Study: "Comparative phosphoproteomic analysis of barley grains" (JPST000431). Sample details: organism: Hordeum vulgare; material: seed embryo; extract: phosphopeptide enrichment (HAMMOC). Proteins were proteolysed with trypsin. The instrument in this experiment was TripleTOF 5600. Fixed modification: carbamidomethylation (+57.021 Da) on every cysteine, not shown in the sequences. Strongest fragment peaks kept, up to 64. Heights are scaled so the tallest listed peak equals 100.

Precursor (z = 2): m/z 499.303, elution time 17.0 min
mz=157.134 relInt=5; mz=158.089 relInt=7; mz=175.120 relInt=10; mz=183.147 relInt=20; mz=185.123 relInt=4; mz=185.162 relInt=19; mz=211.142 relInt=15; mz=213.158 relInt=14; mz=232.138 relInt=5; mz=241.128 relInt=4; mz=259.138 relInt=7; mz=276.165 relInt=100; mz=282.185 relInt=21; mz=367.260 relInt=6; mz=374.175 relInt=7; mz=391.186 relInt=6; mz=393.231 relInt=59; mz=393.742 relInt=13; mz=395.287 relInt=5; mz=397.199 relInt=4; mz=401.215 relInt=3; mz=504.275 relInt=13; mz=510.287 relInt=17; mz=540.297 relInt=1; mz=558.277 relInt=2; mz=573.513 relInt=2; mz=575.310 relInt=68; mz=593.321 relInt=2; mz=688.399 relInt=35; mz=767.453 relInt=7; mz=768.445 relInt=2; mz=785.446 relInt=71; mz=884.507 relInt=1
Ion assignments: 158.089 (y1-NH3+), 175.120 (y1+), 183.147 (PL-CO internal), 185.162 (a2+), 211.142 (PL internal), 213.158 (b2+), 259.138 (y2-NH3+), 276.165 (y2+), 391.186 (y3+), 393.231 (y7++), 504.275 (y4+), 510.287 (PLAID internal), 558.277 (y5-NH3+), 575.310 (y5+), 688.399 (y6+), 767.453 (y7-H2O+), 785.446 (y7+), 884.507 (y8+)
Candidate: IVPLAIDTR
Estimated confidence: secure, 99%
Modified residues: none | Formula: C45H80N12O13 | Cleavages seen: 8 of 8 | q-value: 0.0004